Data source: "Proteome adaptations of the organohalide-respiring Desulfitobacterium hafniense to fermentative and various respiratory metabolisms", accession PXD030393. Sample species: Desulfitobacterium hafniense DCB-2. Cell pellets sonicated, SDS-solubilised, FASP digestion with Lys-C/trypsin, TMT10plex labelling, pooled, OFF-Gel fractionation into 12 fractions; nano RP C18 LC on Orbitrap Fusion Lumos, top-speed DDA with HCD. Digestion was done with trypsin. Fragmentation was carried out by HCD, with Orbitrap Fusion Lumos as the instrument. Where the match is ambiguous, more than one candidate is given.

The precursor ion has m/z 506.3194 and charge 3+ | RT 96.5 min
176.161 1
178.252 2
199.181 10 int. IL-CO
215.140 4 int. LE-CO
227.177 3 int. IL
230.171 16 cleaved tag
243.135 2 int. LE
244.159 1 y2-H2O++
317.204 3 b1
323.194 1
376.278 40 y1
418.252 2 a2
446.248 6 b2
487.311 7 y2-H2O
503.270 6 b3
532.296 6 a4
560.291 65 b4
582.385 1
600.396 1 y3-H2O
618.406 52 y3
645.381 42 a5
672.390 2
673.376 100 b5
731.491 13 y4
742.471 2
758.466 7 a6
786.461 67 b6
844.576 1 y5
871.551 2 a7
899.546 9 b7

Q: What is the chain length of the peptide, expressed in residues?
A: 10 residues in total.

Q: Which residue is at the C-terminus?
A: Lysine (K)

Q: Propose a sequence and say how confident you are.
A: (+229.16)-SEGGILILEK(+229.16)
How sure: 0.99

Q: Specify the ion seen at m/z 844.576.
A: m/z 844.576 corresponds to y5, i.e. the last 5 residues (LILEK), charge 1+.

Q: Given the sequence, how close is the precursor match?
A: Theoretical m/z 506.3165; mass error +5.6 ppm.

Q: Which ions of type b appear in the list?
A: b1, b2, b3, b4, b5, b6 and b7.

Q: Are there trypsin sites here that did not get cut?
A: Count: 0.